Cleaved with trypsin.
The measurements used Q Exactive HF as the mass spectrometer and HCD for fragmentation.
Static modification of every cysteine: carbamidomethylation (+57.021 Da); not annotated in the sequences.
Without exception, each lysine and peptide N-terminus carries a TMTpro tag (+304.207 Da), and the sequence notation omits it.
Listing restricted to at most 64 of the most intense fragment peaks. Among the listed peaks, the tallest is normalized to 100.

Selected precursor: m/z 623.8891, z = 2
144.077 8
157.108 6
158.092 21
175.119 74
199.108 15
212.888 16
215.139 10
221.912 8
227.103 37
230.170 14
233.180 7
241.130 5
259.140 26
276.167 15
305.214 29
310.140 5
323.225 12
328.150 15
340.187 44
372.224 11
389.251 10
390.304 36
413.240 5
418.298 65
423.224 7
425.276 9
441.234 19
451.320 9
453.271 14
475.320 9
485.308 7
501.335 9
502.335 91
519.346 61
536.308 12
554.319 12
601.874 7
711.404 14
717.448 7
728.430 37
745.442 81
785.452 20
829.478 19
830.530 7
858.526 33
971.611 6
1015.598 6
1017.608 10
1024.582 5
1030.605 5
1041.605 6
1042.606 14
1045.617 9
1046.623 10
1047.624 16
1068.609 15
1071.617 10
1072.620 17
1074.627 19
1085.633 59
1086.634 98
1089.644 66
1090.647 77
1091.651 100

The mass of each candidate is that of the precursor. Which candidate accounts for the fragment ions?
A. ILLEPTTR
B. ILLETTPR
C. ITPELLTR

Candidate C: ITPELLTR. b and y ions matched: 5 for A, 3 for B and 11 for C.

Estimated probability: 0.99
Assignments: y1 (175.119) | y2 (276.167) | y3 (389.251) | y4 (502.335) | y6 (728.430) | y7 (829.478) | b1 (418.298) | b2 (519.346) | b4 (745.442) | b5 (858.526) | b6 (971.611) | y1-H2O (157.108) | y1-NH3 (158.092) | y2-NH3 (259.140) | y3-NH3 (372.224) | y4-NH3 (485.308) | y6-NH3 (711.404) | b2-H2O (501.335) | a1 (390.304) | a4 (717.448) | a5 (830.530) | TP internal (199.108) | LT internal (215.139) | PE internal (227.103) | TPE-H2O internal (310.140) | TPE internal (328.150) | PEL internal (340.187) | TPEL internal (441.234) | PELL internal (453.271) | PELLT internal (554.319) | intact tag (305.214)